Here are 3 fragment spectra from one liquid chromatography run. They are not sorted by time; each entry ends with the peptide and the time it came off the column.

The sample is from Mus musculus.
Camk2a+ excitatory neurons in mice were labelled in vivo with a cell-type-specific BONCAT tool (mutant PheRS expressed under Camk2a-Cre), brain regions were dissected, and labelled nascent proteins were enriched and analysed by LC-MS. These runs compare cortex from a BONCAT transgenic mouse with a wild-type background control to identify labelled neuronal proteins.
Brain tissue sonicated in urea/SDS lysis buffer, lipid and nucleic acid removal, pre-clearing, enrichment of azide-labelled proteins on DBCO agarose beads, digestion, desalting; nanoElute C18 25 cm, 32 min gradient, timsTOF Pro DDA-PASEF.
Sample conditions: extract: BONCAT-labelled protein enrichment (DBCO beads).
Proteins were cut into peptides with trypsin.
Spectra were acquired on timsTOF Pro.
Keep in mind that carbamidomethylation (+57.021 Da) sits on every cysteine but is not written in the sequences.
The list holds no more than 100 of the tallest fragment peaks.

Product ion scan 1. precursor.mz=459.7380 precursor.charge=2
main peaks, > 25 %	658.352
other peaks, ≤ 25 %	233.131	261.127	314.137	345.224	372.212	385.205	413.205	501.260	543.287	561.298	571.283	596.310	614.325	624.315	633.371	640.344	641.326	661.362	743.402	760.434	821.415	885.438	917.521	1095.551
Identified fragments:
- 345.224: y3 +VAR
- 561.298: y5 +TD
- 658.352: y6 +P
- 821.415: y7 +Y
- 543.287: y5-H2O
- 640.344: y6-H2O
- 641.326: y6-NH3
- 233.131: a2
- 314.137: internal-PTD
- 413.205: internal-PTDV
Assignment: PYPTDVAR
Chance of being right: 0.99
RT (min): 10.2

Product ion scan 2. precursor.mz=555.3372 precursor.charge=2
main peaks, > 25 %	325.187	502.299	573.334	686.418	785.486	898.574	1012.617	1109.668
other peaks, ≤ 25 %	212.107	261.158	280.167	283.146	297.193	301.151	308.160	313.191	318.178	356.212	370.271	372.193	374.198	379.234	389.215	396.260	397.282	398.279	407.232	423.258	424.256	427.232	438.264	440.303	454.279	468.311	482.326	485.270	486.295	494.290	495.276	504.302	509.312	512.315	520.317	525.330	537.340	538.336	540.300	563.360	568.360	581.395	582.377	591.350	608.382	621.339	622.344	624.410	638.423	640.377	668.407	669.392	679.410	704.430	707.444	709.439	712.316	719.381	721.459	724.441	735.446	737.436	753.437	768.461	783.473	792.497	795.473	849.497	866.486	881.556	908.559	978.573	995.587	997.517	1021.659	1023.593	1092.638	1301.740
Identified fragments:
- 261.158: y2 +NK
- 318.178: y3 +G
- 389.215: y4 +A
- 502.299: y5 +L
- 573.334: y6 +A
- 686.418: y7 +I
- 785.486: y8 +V
- 898.574: y9 +I
- 1012.617: y10 +N
- 212.107: b2 +PN
- 325.187: b3 +I
- 424.256: b4 +V
- 537.340: b5 +I
- 608.382: b6 +A
- 721.459: b7 +L
- 792.497: b8 +A
- 301.151: y3-NH3
- 372.193: y4-NH3
- 485.270: y5-NH3
- 669.392: y7-NH3
- 768.461: y8-NH3
- 881.556: y9-NH3
- 995.587: y10-NH3
- 308.160: b3-NH3
- 407.232: b4-NH3
- 520.317: b5-NH3
- 591.350: b6-NH3
- 704.430: b7-NH3
- 297.193: a3
- 396.260: a4
- 1109.668: precursor
- 397.282: internal-IVIA
Assignment: PNIVIALAGNK
Chance of being right: 0.99
RT (min): 26.5

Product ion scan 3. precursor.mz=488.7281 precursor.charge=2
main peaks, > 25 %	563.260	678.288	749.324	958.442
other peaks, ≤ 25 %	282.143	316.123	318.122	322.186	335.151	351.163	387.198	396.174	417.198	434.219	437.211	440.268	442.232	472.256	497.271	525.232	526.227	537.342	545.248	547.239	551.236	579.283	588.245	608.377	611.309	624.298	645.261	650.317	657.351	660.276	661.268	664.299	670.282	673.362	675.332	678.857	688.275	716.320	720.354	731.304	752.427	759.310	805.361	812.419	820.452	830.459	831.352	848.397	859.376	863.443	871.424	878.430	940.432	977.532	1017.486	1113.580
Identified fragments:
- 335.151: y2 +CR
- 434.219: y3 +V
- 563.260: y4 +E
- 678.288: y5 +D
- 749.324: y6 +A
- 848.397: y7 +V
- 318.122: y2-NH3
- 417.198: y3-NH3
- 545.248: y4-H2O
- 660.276: y5-H2O
- 661.268: y5-NH3
- 731.304: y6-H2O
- 282.143: b3-NH3
- 525.232: b5-H2O
- 624.298: b6-H2O
Assignment: QVADEVCR
Chance of being right: 0.99
RT (min): 15.7